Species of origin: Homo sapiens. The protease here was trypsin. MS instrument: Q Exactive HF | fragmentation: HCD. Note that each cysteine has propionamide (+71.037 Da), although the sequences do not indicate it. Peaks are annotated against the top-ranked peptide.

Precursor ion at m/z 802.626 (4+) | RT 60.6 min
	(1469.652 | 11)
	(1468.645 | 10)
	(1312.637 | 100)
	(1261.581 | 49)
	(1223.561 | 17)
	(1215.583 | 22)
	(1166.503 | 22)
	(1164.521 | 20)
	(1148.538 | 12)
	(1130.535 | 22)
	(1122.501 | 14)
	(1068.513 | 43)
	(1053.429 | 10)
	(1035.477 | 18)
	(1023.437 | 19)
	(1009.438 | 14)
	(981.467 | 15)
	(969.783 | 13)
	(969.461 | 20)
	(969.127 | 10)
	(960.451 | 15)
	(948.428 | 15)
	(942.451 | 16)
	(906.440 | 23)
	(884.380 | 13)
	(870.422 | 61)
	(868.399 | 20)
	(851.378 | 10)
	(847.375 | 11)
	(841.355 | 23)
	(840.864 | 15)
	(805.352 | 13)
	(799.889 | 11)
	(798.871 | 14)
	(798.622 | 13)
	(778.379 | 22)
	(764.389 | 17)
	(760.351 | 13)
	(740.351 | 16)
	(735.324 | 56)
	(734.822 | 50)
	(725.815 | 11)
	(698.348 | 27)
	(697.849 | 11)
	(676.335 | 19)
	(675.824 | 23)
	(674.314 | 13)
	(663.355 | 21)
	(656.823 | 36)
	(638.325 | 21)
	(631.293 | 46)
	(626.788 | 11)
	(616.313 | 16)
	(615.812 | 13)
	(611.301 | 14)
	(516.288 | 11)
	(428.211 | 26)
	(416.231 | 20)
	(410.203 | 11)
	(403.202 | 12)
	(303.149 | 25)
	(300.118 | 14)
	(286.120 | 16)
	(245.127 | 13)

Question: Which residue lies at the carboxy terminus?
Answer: Lysine (K)

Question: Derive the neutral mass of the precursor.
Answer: The value is 3206.475 Da, the product of (m/z − 1.00728) and 4.

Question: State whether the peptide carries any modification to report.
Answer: None.

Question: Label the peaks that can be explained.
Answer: 611.301 (y5), 740.351 (y6), 868.399 (y7), 1068.513 (y9), 1215.583 (y10), 1312.637 (y11), 656.823 (y11^2), 764.389 (y13^2), 870.422 (y15^2), 969.127 (y25^3), 303.149 (b2), 416.231 (b3), 674.314 (b5), 805.352 (b6), 1009.438 (b8), 626.788 (b10^2), 1468.645 (b12), 734.822 (b12^2), 840.864 (b14^2), 884.380 (b15^2), 948.428 (b16^2), 851.378 (y7-17), 969.461 (y17-18^2), 286.120 (b2-17), 725.815 (b12-18^2), 245.127 (internal PF), 300.118 (internal PDS), 428.211 (internal PDSK), 735.324 (b12^2 iso1), 1469.652 (b12 iso1)

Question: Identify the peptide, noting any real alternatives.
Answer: CKLEEMGFKDTDPDSKPFSLQETYEAK (confidence 0.99)

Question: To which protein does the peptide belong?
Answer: Septin-6 (SEPTIN6, Q14141), residues 301 to 327; the same sequence is also encoded elsewhere (other genes: 1).

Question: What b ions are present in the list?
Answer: b2, b3, b5, b6, b8, b10, b12, b14, b15 and b16.

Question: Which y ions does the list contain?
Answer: y5, y6, y7, y9, y10, y11, y13, y15 and y25.

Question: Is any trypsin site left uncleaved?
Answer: 2 altogether: after K2 and K9.